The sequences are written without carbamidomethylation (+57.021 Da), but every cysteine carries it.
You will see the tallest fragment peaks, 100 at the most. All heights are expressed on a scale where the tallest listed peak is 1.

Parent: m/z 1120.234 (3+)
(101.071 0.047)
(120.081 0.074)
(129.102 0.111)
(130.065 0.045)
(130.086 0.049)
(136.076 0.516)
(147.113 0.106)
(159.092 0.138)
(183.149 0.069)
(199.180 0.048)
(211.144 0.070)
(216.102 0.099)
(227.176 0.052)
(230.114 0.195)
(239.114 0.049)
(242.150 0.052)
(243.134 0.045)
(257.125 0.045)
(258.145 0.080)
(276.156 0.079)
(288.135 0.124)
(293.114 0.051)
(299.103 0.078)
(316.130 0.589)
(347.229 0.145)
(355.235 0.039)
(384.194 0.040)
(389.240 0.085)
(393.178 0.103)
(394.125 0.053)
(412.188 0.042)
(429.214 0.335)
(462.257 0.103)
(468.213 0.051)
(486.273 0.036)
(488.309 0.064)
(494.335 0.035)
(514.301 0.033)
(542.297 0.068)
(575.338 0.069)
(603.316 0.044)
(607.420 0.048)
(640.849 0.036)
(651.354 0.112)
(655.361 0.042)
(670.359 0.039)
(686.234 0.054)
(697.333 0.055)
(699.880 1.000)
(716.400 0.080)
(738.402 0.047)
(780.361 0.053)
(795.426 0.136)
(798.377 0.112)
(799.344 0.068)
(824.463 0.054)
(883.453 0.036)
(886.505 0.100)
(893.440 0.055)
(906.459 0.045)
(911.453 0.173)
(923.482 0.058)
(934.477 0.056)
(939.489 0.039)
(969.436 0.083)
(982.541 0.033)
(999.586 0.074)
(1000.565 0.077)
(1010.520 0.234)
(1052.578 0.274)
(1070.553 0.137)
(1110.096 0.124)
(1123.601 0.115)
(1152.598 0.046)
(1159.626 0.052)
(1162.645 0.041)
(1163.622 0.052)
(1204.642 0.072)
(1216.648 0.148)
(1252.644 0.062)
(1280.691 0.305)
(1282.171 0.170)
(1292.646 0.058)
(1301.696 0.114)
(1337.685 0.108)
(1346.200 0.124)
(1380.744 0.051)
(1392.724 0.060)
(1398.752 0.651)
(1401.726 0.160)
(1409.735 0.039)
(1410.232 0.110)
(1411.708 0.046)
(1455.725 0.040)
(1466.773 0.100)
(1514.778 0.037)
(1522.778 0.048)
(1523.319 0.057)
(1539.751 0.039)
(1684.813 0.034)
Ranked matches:
1. TQYPILGLLYDDYEYIPPGSETQTIVIEK 0.99
PTMs: none
Formula: C156H236N32O50
Monoisotopic mass: 3357.6908 Da
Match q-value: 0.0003
Peak annotations:
101.071  imm(Q)
129.102  y1-18
130.086  y1-17
136.076  imm(Y)
147.113  y1
230.114  b2
258.145  y2-18
276.156  y2
389.240  y3
393.178  b3
394.125  internal-YDD
468.213  internal-PPGSE
488.309  y4
494.335  internal-PILGL
603.316  b5
607.420  internal-PILGLL
651.354  y12^2+
699.880  y13^2+
716.400  b6
886.505  b8
999.586  b9
1162.645  b10
1204.642  y11
1301.696  y12
1380.744  y13-18
1398.752  y13
1684.813  b14

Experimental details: The proteins underwent trypsin digestion. What were the spectra measured on? Q Exactive.